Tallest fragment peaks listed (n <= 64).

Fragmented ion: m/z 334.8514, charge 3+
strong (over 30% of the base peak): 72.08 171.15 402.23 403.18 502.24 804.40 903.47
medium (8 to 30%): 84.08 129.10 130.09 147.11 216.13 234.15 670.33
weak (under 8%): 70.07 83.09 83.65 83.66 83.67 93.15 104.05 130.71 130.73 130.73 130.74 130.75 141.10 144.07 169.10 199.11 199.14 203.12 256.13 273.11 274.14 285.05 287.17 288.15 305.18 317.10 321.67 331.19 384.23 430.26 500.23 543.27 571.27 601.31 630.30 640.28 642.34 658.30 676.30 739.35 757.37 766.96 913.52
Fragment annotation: 147.11 [y1] | 234.15 [y2] | 305.18 [y3] | 402.23 [y4] | 804.40 [y7] | 903.47 [y8] | 199.14 [b2] | 601.31 [b5] | 129.10 [y1-H2O] | 130.09 [y1-NH3] | 216.13 [y2-H2O] | 287.17 [y3-H2O] | 384.23 [y4-H2O] | 171.15 [a2] | 141.10 [int(PA-CO)] | 169.10 [int(PA)] | 256.13 [int(PAS)] | 288.15 [int(MR)] | 403.18 [int(MRD)] | 500.23 [int(MRDP)] | 502.24 [int(VMRD)] | 70.07 [Imm-P] | 72.08 [Imm-V] | 84.08 [Imm-K-NH3] | 104.05 [Imm-M]
Sequence: VVMRDPASK (99%)
Formula: C42H75N13O13S
Calculated mass: 1001.5328 Da
Precursor mass error: -0.4 ppm
Backbone bonds with an ion: 6 of 8
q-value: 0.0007
From protein: Heterogeneous nuclear ribonucleoproteins A2/B1 (HNRNPA2B1, P22626)
Neutral mass: 1001.532 Da
Order not shown by the fragments: M3-D5

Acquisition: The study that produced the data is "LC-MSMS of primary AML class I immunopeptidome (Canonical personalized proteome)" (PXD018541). Sample species: Homo sapiens. About 98 million thawed leukemic blasts were snap-frozen. MHC class I peptides were immunopurified and analysed by label-free LC-MS/MS on a Q Exactive HF, mostly in two technical replicates per sample. No protease step here; the peptides were measured undigested. The data come from Q Exactive HF.